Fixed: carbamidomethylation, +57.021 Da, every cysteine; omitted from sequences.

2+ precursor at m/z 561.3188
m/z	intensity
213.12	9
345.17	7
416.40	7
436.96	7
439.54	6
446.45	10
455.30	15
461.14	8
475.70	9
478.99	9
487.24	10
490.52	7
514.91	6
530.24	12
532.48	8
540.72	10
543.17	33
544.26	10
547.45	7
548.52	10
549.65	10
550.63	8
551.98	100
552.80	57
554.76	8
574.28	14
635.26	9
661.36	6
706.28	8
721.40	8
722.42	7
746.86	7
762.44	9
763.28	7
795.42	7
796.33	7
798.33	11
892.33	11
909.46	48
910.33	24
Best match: IVFTSSAAAVR, very high
Molecular formula: C50H84N14O15
Calculated mass: 1120.6241 Da
Intensity explained: 52%
Bond coverage: 7 of 10
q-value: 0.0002
Source protein: NAD-dependent epimerase/dehydratase domain-containing protein (KP509_14G083300, A0A8T2TBI5)
Location: 132-142
Protein's organism: Ceratopteris richardii
Assigned peaks: 345.17 y3 +AVR; 416.40 y4 +A; 487.24 y5 +A; 574.28 y6 +S; 661.36 y7 +S; 762.44 y8 +T; 909.46 y9 +F; 455.30 y9++; 213.12 b2 +IV; 461.14 b4 +FT; 635.26 b6 +SS; 706.28 b7 +A; 892.33 y9-NH3; 530.24 b5-H2O; 551.98 precursor-H2O++; 910.33 y9 13C

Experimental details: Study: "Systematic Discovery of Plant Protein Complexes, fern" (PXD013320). The biological source of the sample is Ceratopteris richardii. Sample details: run type: fraction series; material: frond extract; extract: native extract, size exclusion chromatography. Protein digestion was performed with trypsin. The instrument used was Orbitrap Fusion. Expect fragment mass errors of up to 0.5 m/z.